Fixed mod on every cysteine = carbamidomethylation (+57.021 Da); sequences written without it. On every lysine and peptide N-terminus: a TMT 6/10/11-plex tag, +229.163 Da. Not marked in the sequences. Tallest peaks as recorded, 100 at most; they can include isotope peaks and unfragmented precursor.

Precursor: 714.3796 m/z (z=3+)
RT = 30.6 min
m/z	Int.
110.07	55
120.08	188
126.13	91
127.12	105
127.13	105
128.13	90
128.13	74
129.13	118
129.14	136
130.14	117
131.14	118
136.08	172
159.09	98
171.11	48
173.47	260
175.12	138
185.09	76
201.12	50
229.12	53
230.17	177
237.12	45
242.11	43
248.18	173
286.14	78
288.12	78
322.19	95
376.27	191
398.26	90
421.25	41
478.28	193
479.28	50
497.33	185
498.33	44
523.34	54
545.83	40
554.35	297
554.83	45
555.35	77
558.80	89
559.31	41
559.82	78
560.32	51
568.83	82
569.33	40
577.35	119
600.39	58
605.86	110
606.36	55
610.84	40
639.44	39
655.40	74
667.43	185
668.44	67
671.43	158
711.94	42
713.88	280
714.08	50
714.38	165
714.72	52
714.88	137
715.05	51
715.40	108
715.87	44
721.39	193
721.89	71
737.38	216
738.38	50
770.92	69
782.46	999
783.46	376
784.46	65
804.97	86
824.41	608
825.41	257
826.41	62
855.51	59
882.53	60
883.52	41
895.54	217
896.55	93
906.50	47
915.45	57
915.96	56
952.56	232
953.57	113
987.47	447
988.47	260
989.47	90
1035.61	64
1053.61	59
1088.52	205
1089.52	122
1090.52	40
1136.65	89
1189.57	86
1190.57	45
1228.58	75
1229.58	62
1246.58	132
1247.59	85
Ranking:
- PAVGIDLGTTYSCVGVFR (99%)
Modifications: only the fixed ones | Precursor error: -0.9 ppm | Share of listed intensity explained: 71% | Cleavages seen: 16 of 17 | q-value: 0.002 | From protein: Heat shock protein 70-like protein (CTHT_0007430, G0RYP6) | Taxon: Chaetomium thermophilum | Stretches of unproven order: P1-A2
Marked peaks: b6 782.46 | y7 824.41 | y8 987.47 | b6 13C 783.46 | b4 554.35 | y8 13C 988.47 | y7 13C 825.41 | b8 952.56 | b7 895.54 | y6 737.38 | y9 1088.52 | y4 478.28 | imm F 120.08 | b3 497.33 | b5 667.43 | cleaved tag 230.17 | imm Y 136.08 | prec(3+) 714.38 | y1 175.12 | reporter 129.14 | y11 1246.58 | y9 13C 1089.52 | y5 577.35 | reporter 129.13 | reporter 131.14 | reporter 130.14 | b8 13C 953.57 | reporter 127.13 | reporter 127.12 | y2 322.19 | b7 13C 896.55 | reporter 126.13 | y8 13C2 989.47 | b2 398.26 | reporter 128.13 | b10-H2O 1136.65 | y10 1189.57 | y11 13C 1247.59 | internal-GID 286.14 | b4 13C 555.35 | y11-H2O 1228.58 | reporter 128.13 | b5 13C 668.44 | b6 13C2 784.46 | b9-H2O 1035.61 | y7 13C2 826.41 | y11-H2O 13C 1229.58 | b9 1053.61 | internal-ID 229.12 | internal-ID-CO 201.12 | y4 13C 479.28 | y6 13C 738.38 | internal-AV 171.11 | y10 13C 1190.57 | b3 13C 498.33 | y3 421.25 | y9 13C2 1090.52 | a5 639.44

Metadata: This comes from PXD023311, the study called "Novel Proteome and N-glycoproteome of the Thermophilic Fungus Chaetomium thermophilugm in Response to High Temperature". Species: Thermochaetoides thermophila. Recorded for this sample: strain: CGMCC 3.17990; material: mycelium; medium: CCM medium; time: 3 days growth; temperature: 30, 50 and 55 °C mixed in one TMT set; fraction: 5. Proteolytic enzyme: trypsin. Peptides were fragmented with HCD and the spectra were recorded on Q Exactive Plus.